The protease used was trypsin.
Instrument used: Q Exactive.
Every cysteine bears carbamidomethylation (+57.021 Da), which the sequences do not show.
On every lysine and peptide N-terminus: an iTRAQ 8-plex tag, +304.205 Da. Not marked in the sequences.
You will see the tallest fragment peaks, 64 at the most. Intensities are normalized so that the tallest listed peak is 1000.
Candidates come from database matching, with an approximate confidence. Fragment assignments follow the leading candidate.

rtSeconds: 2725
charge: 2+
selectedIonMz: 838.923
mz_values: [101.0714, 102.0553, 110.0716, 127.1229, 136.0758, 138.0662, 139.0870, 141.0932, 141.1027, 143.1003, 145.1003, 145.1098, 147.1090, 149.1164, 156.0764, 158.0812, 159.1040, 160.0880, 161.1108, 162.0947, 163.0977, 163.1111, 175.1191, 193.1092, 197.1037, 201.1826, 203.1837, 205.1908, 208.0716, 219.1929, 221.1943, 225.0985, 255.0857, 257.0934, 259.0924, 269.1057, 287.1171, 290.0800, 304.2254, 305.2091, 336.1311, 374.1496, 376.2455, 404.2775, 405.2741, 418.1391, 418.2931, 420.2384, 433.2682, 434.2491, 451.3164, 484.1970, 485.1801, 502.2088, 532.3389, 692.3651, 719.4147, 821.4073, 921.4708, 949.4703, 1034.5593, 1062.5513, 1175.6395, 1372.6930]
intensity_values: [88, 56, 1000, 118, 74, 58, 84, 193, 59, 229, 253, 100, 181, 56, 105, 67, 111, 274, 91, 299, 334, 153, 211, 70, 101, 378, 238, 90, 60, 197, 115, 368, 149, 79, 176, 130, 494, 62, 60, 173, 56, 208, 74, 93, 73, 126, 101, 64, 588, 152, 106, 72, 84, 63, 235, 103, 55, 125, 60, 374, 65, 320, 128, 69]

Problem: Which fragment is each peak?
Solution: {"287.1171": "y2", "374.1496": "y3", "502.2088": "y4", "433.2682": "b1", "532.3389": "b2", "692.3651": "b3", "821.4073": "b4", "949.4703": "b5", "1062.5513": "b6", "1175.6395": "b7", "269.1057": "y2-H2O", "484.1970": "y4-H2O", "485.1801": "y4-NH3", "405.2741": "a1", "921.4708": "a5", "1034.5593": "a6", "418.1391": "CEQ internal", "101.0714": "Imm-Q", "102.0553": "Imm-E", "110.0716": "Imm-H"}

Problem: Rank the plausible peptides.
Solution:
  QVCEQLIQSHM, 99%